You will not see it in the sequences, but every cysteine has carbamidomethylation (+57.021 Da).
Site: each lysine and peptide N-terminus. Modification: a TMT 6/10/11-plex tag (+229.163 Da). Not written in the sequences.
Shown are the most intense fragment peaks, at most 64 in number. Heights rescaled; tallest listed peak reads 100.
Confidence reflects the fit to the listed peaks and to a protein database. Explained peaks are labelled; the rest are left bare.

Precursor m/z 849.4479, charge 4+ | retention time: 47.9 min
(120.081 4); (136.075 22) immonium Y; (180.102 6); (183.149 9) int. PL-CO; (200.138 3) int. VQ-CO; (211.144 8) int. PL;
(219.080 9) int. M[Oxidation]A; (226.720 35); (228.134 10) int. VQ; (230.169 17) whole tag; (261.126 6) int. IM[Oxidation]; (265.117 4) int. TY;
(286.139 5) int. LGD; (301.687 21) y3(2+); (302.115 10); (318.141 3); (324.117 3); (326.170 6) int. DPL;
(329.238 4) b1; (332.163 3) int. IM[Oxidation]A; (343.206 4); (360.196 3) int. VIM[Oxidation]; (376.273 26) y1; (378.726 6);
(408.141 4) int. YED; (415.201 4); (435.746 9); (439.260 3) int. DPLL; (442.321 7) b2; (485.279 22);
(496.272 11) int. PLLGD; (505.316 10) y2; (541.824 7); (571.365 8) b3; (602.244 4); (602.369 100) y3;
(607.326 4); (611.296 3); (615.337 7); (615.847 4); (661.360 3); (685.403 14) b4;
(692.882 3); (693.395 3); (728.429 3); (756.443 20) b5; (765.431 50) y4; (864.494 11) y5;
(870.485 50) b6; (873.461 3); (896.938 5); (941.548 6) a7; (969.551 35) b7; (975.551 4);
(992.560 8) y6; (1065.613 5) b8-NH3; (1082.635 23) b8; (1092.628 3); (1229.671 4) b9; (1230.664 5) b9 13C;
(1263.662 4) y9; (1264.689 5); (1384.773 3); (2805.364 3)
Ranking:
  VIENANVIM[Oxidation]ATYEDPLLGDVQVYPEK - high, 99%
Modified residues: oxidation on M9
Formula: C147[13C]8H246N32[15N]2O48S
Theoretical neutral mass: 3393.7784 Da
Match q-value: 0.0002
Protein's organism: Arabidopsis thaliana
Residues the ladder does not order: A10-L17, G18-V20

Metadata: Organism: Arabidopsis thaliana. Sample details: material: whole seedlings. Proteins were subjected to digestion with trypsin. Setup: Q Exactive, HCD.